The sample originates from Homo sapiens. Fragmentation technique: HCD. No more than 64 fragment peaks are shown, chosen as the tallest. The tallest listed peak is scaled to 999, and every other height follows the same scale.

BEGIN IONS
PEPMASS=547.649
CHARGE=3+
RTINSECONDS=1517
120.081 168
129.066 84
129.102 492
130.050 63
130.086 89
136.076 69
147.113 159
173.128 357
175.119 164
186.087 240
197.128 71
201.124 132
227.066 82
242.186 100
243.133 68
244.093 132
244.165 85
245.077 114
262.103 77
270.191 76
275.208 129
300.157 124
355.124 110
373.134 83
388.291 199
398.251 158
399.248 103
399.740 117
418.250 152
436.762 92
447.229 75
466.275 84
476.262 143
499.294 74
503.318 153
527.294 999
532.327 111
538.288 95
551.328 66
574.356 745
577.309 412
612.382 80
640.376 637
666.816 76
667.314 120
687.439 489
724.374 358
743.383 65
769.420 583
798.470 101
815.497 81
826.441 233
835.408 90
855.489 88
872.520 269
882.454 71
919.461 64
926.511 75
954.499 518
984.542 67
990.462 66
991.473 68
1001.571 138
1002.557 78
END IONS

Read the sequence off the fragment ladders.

A neutral mass of 1639.925 Da follows from the precursor at m/z 547.649 with charge 3+.

Reading from the C-terminal end, the y series starts at water plus a proton (19.018):
y1 147.113: +128.095 = K
y2 275.208: +128.095 = K
y3 388.291: +113.083 = L/I
y4 503.318: +115.027 = D
y5 574.356: +71.038 = A
y6 687.439: +113.083 = L/I
y7 815.497: +128.058 = Q
y8 872.520: +57.023 = G
y9 1001.571: +129.051 = E
Interval from the last y ion to the full peptide (MH+): 639.36 = an unassigned stretch

In the b series, reading runs from the N-terminus and begins at a proton (1.007):
b2 270.191: +269.184 = a gap that may be L/I + R (this step gives no order)
b3 398.251: +128.060 = Q
b4 527.294: +129.043 = E
b5 640.376: +113.082 = L/I
b6 769.420: +129.044 = E
b7 826.441: +57.021 = G
b8 954.499: +128.058 = Q

Reading, N- to C-terminus: <269.184>QELEGQLADLKK (unresolved stretches are given as masses). Leu and Ile weigh the same, so both are written L.

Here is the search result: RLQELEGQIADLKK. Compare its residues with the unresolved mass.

269.184 Da is RL, whose residues add up to 269.185.
The peptide's calculated mass is 1639.926 Da.

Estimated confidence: near certain, 99%
Assigned peaks: 129.10 is y1-H2O; 130.09 is y1-NH3; 147.11 is y1; 186.09 is internal-GQ; 242.19 is internal-LK; 243.13 is internal-EL; 270.19 is b2; 275.21 is y2; 300.16 is internal-LEG; 388.29 is y3; 398.25 is b3; 399.25 is y7-H2O++; 399.74 is y7-NH3++; 436.76 is y8++; 503.32 is y4; 527.29 is b4; 574.36 is y5; 612.38 is a5; 640.38 is b5; 687.44 is y6; 769.42 is b6; 798.47 is y7-NH3; 815.50 is y7; 826.44 is b7; 855.49 is y8-NH3; 872.52 is y8; 926.51 is a8; 954.50 is b8; 984.54 is y9-NH3; 1001.57 is y9